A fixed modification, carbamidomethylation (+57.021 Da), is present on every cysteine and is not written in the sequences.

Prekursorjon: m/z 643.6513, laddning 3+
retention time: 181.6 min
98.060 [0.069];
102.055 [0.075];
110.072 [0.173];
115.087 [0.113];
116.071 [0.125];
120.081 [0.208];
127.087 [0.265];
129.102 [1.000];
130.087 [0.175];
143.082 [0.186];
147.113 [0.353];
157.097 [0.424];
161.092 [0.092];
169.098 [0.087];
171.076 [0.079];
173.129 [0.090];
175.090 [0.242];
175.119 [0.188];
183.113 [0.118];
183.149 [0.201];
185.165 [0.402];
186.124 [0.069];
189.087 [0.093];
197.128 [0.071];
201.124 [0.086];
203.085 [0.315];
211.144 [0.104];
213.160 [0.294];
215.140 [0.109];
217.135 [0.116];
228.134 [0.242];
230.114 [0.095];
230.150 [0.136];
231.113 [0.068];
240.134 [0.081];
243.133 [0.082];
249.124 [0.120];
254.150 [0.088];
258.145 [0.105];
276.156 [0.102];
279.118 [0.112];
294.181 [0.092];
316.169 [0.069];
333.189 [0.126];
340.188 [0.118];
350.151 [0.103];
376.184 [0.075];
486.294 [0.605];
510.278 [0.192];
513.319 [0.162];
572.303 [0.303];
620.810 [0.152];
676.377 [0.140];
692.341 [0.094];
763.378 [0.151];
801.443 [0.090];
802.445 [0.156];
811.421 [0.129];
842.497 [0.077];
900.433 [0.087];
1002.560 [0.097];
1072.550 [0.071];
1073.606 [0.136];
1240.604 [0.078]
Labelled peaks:
* 175.119 = y(1) +R
* 333.189 = y(3) +SA
* 692.341 = y(6) +MLD
* 763.378 = y(7) +A
* 900.433 = y(8) +H
* 1240.604 = y(12)
* 620.810 = y(12)^2
* 157.097 = b(2) +GV
* 228.134 = b(3) +A
* 129.102 = a(2)
* 230.114 = int(AAS)
* 240.134 = int(PAA)
* 316.169 = int(AML)
* 110.072 = immonium H
First choice: GVAASTSDPAATHAMLDSAR, 0.90
Modified residues: none; Theoretical neutral mass: 1927.9058 Da; Bonds covered: 8 of 19; Protein: Talin 2 (TLN2, A0ABI7ZL41); Residues: 1139-1158; Taxon: Felis catus; Neutral mass: 1927.932 Da

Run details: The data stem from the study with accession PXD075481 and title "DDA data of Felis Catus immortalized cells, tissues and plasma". organism=Felis catus. Experimental condition: material: brain tissue; health: healthy. Peptides were produced with trypsin as the protease. Fragment spectra were generated by HCD and measured on Q Exactive HF.